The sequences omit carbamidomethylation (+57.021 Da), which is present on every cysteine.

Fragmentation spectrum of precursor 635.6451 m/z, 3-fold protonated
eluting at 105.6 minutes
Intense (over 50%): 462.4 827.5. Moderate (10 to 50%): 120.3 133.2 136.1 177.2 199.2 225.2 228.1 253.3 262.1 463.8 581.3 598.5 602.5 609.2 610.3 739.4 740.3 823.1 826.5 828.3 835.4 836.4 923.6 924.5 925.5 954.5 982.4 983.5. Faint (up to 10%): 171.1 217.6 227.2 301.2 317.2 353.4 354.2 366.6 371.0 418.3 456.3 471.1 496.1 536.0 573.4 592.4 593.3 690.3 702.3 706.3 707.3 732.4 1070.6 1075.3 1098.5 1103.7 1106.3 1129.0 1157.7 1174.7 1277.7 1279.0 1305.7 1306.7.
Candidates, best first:
- GADHDLPEFPSFFQVAK [99%]
Modifications: none
Precursor error: +1.6 ppm
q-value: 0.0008
Protein match: Poly [ADP-ribose] polymerase (parp4, A0A8M6Z886)
Position in protein: 150-166
Taxon: Danio rerio
Observed mass: 1903.913 Da
Peak labels: 462.4 [y8++] | 924.5 [y16++] | 609.2 [b6] | 835.4 [b8] | 923.6 [y8] | 120.3 [imm. F] | 826.5 [y7] | 610.3 [b6 isotope] | 739.4 [y6] | 982.4 [b9] | 581.3 [a6] | 706.3 [b7] | 418.3 [b8++] | 592.4 [y5] | 496.1 [b5] | 536.0 [y9++] | 317.2 [y3] | 1070.6 [y9]

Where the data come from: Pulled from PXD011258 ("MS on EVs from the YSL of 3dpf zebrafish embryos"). Material from Danio rerio was analysed. Recorded for this sample: material: extracellular vesicles. The proteins underwent trypsin digestion. The peptide ions were fragmented by HCD; the mass spectrometer was LTQ Orbitrap. Expect fragment mass errors of up to 0.5 m/z.